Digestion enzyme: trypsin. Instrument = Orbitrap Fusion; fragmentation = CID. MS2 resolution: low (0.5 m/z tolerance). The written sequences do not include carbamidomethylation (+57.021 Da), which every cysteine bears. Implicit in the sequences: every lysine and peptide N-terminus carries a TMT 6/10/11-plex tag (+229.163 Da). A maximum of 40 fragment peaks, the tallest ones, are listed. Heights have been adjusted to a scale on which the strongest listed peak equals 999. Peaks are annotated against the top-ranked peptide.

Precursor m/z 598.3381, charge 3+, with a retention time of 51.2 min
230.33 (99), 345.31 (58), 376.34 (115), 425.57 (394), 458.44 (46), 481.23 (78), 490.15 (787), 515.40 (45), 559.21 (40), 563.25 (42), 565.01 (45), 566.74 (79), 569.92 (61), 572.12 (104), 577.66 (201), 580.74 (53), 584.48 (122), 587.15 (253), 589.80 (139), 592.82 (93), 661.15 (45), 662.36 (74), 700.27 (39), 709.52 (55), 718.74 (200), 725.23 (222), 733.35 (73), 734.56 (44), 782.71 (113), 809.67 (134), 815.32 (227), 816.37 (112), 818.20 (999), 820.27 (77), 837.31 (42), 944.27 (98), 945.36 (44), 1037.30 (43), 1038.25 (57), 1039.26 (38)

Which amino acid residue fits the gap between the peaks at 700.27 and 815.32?
For a gap of 115.05, the match is aspartate (D), with residue mass 115.03.

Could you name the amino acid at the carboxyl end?
Lysine, i.e. K.

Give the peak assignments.
376.34	y1 +K
425.57	y5^2
490.15	y6^2 +E
725.23	y10^2
345.31	b1 +D
458.44	b2 +L
700.27	b4 +QN
815.32	b5 +D
944.27	b6 +E
709.52	b10^2
515.40	y2-NH3
662.36	y3-NH3
733.35	y4-NH3
816.37	b5 isotope
945.36	b6 isotope

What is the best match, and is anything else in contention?
DLQNDEVAFRK (prob. 0.98)

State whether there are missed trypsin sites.
Missed cleavages: 1; C-terminal to R10.